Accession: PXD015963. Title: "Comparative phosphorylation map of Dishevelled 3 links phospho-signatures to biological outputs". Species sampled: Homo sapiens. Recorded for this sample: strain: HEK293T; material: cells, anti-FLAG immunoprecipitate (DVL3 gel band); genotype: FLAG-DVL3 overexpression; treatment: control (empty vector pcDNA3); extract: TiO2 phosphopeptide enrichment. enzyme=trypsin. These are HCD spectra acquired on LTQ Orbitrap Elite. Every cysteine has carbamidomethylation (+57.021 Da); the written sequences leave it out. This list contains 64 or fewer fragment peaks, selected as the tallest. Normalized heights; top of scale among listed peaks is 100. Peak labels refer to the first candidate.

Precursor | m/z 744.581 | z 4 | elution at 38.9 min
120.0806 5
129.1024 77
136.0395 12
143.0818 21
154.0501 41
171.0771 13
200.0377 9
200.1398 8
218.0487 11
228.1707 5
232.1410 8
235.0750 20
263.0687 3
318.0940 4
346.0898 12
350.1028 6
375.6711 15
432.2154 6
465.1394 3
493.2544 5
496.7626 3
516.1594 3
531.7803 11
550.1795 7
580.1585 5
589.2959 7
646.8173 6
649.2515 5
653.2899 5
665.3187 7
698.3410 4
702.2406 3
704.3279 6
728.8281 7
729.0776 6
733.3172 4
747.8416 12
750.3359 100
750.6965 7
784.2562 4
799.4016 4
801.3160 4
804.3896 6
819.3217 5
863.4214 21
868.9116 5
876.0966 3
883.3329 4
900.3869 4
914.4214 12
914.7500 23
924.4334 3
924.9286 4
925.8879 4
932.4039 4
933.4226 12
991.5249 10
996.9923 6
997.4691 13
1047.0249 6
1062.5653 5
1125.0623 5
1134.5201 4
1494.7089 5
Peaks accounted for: 232.1410: y2 +GR, 493.2544: y4 +FN, 653.2899: y5 +C, 750.3359: y6 +P, 375.6711: y6++, 863.4214: y7 +L, 432.2154: y7++, 991.5249: y8 +K, 1062.5653: y9 +A, 531.7803: y9++, 589.2959: y10++ +N(deam), 646.8173: y11++ +D, 704.3279: y12++ +D, 747.8416: y13++ +S, 804.3896: y14++ +I, 868.9116: y15++ +E, 933.4226: y16++ +E, 997.4691: y17++ +K, 665.3187: y17+++, 1047.0249: y18++ +V, 698.3410: y18+++, 1125.0623: y20++ +GV, 799.4016: y21+++ +F, 876.0966: y23+++ +DD, 914.4214: y24+++ +D, 235.0750: b2 +SM(ox), 350.1028: b3 +D, 465.1394: b4 +D, 580.1585: b5 +D, 784.2562: b7 +FG, 883.3329: b8 +V, 733.3172: y6-NH3, 924.4334: y16-H2O++, 924.9286: y16-NH3++, 171.0771: b2-CH4SO, 516.1594: b5-CH4SO, 819.3217: b8-CH4SO, 200.1398: internal-AK, 228.1707: internal-VK, 263.0687: internal-M(ox)D, 318.0940: internal-SDD, 346.0898: internal-DDD, 120.0806: immonium F, 914.7500: y24+++ isotope
Candidate peptides: {"SM(ox)DDDFGVVKEEISDDN(deam)AKLPCFNGR": "secure, 99%"}
PTMs: oxidation on M2 and deamidation on N17; Calculated monoisotopic mass: 2974.2961 Da; Precursor neutral mass: 2974.295 Da; Stretches of unproven order: S1-M2, F23-N24, G25-R26